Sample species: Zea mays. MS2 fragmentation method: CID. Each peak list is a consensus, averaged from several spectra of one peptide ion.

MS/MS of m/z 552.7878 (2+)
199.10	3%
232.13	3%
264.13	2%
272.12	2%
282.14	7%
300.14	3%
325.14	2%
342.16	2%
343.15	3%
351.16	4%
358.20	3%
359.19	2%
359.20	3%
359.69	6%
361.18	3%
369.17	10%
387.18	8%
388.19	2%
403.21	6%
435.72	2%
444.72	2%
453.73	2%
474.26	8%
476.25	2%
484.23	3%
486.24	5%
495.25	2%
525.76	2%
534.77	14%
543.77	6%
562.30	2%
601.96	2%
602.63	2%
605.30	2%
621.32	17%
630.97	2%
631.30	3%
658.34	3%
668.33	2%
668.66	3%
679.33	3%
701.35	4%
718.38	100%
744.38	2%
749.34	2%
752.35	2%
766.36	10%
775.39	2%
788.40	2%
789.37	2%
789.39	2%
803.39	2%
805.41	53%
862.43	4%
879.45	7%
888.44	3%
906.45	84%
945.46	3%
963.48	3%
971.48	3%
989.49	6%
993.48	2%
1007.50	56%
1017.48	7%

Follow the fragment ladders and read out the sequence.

A neutral mass of 1103.561 Da follows from the precursor at m/z 552.7878 with charge 2+.

Start at 19.018 (water plus a proton) and follow the y series from the C-terminus:
y2 232.13: +213.11 = possibly G + R, or N + V (order not shown)
y3 361.18: +129.05 = E
y4 474.26: +113.08 = L/I
y5 621.32: +147.06 = F
y6 718.38: +97.06 = P
y7 805.41: +87.03 = S
y8 906.45: +101.04 = T
y9 1007.50: +101.05 = T
Subtracting the last y ion from MH+: 97.07 = P

Start at 1.007 (a proton) and follow the b series from the N-terminus:
b2 199.10: +198.09 = possibly P + T (order not shown)
b3 300.14: +101.04 = T
b4 387.18: +87.04 = S
b5 484.23: +97.05 = P
b6 631.30: +147.07 = F
b7 744.38: +113.08 = L/I
The whole peptide (MH+ - H2O) lies 342.18 above the last b ion, matching possibly R + W (order not shown)

The steps fix PTTSPFLE<gap 213.11>, where a mass stands for residues that they leave open. I and L are not distinguished.

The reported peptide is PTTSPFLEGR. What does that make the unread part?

213.11 = GR (calculated 213.123)
Peptide mass: 1103.561 Da (calculated).

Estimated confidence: 0.99
Matched peaks: b2 at 199.10, y2 at 232.13, b3-18 at 282.14, b3 at 300.14, a4 at 359.19, y6(2+) at 359.69, y3 at 361.18, b4-18 at 369.17, b4 at 387.18, b4+i at 388.19, y7(2+) at 403.21, y8-18(2+) at 444.72, y8(2+) at 453.73, y4 at 474.26, b5 at 484.23, y9-18(2+) at 495.25, parent-18(2+) at 543.77, y5 at 621.32, b6 at 631.30, y6-17 at 701.35, y6 at 718.38, b7 at 744.38, y7-17 at 788.40, y7 at 805.41, y8-18 at 888.44, y8 at 906.45, y9-18 at 989.49, y9 at 1007.50